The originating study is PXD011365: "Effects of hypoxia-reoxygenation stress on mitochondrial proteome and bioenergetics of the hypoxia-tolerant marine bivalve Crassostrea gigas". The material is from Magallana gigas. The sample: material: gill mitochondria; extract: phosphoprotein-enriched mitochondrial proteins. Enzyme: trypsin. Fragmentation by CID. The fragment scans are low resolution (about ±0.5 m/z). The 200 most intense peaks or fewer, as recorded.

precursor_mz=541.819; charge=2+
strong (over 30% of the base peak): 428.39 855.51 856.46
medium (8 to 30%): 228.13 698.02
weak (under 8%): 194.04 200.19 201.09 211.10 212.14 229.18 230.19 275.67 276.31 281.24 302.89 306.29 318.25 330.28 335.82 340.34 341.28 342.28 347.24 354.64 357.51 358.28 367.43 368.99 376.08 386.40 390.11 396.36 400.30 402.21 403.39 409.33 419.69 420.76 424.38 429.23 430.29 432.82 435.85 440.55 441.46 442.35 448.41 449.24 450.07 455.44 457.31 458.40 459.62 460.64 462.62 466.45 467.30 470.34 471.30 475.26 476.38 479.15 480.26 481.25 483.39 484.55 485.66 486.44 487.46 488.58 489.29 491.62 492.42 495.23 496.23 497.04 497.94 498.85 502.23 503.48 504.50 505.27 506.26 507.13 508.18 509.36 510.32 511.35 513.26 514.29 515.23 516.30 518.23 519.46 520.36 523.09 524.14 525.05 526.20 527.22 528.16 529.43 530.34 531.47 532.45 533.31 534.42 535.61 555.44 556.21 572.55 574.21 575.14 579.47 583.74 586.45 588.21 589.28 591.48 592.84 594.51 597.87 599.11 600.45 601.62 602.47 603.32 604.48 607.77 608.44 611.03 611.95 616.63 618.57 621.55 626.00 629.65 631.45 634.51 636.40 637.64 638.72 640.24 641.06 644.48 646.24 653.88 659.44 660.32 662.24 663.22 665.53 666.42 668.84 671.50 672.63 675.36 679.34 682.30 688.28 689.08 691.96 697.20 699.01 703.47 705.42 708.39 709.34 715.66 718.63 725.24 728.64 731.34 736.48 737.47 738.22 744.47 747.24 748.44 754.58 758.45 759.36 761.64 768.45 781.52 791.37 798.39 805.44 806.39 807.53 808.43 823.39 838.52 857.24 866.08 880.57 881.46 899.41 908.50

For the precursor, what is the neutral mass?
1081.623 Da, which is the difference m/z − 1.00728 multiplied by 2.

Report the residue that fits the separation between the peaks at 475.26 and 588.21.
The spacing comes out at 112.95. That corresponds to leucine or isoleucine (L/I), residue mass 113.08.

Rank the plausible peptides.
VQPVALQATR (0.99)

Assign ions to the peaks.
b2-17 211.10
b2 228.13
y8(2+) 428.39
y4 475.26
y4 13C 476.38
y9(2+) 492.42
b5 495.23
y5 588.21
y5 13C 589.28
y6 659.44
y6 13C 660.32
a7 708.39
y8 855.51
y8 13C 856.46

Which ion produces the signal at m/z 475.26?
m/z 475.26 is labelled y4, which refers to the last 4 residues (QATR), charge 1+.

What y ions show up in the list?
y4, y5, y6, y8 and y9.

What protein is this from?
Centromere protein J (CGI_10028831, K1RMM6), residues 109 to 118 (other genes whose proteins hold it: 1).

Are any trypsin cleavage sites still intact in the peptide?
The peptide contains none.